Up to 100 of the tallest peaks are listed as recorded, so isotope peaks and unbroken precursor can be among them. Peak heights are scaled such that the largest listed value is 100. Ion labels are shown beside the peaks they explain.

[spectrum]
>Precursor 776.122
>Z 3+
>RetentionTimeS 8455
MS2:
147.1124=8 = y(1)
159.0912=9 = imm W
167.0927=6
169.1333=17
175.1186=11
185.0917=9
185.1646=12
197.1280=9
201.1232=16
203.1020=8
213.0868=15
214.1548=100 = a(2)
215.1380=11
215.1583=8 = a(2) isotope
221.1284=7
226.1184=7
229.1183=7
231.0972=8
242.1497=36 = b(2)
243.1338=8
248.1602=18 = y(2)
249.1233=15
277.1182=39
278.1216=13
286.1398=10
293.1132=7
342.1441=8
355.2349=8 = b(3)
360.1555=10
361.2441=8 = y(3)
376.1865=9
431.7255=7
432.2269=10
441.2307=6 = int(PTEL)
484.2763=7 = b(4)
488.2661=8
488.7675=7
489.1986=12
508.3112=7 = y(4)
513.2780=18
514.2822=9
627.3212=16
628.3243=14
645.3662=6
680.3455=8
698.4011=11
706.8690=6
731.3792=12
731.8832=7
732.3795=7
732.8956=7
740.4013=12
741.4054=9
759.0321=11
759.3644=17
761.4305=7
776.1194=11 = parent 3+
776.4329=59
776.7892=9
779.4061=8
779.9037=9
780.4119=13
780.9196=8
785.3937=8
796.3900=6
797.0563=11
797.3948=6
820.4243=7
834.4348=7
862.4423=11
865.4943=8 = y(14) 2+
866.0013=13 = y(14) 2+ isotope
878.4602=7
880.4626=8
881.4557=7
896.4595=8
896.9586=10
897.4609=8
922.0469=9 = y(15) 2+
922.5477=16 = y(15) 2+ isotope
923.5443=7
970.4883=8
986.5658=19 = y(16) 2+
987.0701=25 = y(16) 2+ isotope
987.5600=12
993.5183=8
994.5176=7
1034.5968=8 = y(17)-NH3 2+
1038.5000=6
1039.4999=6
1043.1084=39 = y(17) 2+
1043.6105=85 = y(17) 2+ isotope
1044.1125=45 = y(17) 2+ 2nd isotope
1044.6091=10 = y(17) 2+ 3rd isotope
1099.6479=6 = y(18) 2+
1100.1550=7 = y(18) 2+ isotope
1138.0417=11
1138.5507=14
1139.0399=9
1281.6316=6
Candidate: (cam)-AILELWRPKPTELTLFLTK (likely)
Precursor neutral mass: 2325.344 Da

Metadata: Biological source: Arabidopsis thaliana. Protease used: trypsin.